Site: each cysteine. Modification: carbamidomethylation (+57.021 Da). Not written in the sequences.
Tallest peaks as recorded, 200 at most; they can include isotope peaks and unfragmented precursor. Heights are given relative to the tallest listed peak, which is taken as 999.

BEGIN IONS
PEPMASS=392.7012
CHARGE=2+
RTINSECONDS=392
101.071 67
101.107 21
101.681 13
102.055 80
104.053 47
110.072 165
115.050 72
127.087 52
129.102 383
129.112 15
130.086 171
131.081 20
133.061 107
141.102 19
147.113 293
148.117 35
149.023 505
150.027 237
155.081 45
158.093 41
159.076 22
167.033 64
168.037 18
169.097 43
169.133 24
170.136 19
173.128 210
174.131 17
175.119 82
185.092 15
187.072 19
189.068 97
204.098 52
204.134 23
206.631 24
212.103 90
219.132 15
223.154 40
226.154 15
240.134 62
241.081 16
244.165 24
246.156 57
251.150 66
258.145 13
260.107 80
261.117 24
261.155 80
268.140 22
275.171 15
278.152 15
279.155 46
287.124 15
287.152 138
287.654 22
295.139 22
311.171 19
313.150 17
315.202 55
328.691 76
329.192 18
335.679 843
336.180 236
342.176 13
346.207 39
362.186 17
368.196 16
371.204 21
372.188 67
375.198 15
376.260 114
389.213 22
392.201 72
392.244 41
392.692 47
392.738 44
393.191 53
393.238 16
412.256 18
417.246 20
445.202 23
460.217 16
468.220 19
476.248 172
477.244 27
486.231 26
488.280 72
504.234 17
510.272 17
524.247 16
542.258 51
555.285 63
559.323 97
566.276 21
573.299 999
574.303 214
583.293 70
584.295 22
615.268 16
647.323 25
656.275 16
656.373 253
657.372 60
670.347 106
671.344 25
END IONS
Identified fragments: 147.113 y1 +K | 204.134 y2 +G | 261.155 y3 +G | 389.213 y4 +Q | 476.248 y5 +S | 573.299 y6 +P | 287.152 y6^2 | 670.347 y7 +P | 335.679 y7^2 | 115.050 b2 +GG | 212.103 b3 +P | 524.247 b6 +PSQ | 129.102 y1-18 | 130.086 y1-17 | 371.204 y4-18 | 372.188 y4-17 | 555.285 y6-18 | 278.152 y6-18^2 | 127.087 int GP-28 | 155.081 int GP | 185.092 int PS | 295.139 int PSQ-18 | 313.150 int PSQ | 101.071 immonium Q | 101.107 immonium K | 148.117 y1 iso1 | 287.654 y6^2 iso1 | 336.180 y7^2 iso1 | 574.303 y6 iso1
Suggested sequence: GGPPSQGGK [confident, 99%]
Monoisotopic mass: 783.3875 Da; Mass error: +0.4 ppm; Explained intensity: 52%; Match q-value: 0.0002; From protein: Ribosome biogenesis regulatory protein homolog (RRS1, Q15050); Protein's organism: Homo sapiens

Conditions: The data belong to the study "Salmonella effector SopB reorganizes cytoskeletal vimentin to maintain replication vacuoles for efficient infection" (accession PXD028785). Sample species: Homo sapiens. Cells lysed in NP40 buffer; anti-vimentin immunoprecipitation on Protein G Dynabeads; eluted in SDT buffer; LC-MS/MS on Q Exactive HF. The sample: material: cell lysate; extract: anti-vimentin immunoprecipitation. The sample was digested using trypsin. Note that the data were acquired on Q Exactive HF with HCD fragmentation.